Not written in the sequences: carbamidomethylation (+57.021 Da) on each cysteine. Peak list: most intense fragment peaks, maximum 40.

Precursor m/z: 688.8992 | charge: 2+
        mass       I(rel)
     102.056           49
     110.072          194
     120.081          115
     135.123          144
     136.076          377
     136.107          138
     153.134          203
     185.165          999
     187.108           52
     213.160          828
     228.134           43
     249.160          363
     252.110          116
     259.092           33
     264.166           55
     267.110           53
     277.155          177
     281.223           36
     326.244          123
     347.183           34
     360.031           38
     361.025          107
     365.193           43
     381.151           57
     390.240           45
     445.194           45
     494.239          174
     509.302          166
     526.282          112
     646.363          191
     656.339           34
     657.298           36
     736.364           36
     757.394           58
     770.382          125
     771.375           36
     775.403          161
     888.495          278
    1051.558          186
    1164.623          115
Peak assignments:
153.134: y1 +K[+6.0201]
509.302: y4 +NLE
646.363: y5 +H
775.403: y6 +E
888.495: y7 +L
1051.558: y8 +Y
526.282: y8++
1164.623: y9 +L
213.160: b2 +LV
326.244: b3 +L
135.123: y1-H2O
136.107: y1-NH3
264.166: y2-H2O
757.394: y6-H2O
185.165: a2
228.134: internal-NL
249.160: internal-LY-CO
252.110: internal-HN
267.110: internal-EH
277.155: internal-LY
365.193: internal-HNL
381.151: internal-EHN
390.240: internal-LYL
494.239: internal-LEHN
102.056: imm. E
110.072: imm. H
136.076: imm. Y
Hits:
#1 LVLYLEHNLEK[+6.0201] [99%]
Monoisotopic mass: 1375.7807 Da | Cleavages seen: 7 of 10 | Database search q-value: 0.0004 | Protein's organism: Mus musculus | Precursor neutral mass: 1375.784 Da

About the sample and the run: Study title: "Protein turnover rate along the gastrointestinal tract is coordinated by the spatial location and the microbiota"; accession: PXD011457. The sample is from Mus musculus. Digestion: trypsin. Fragmentation was done with HCD.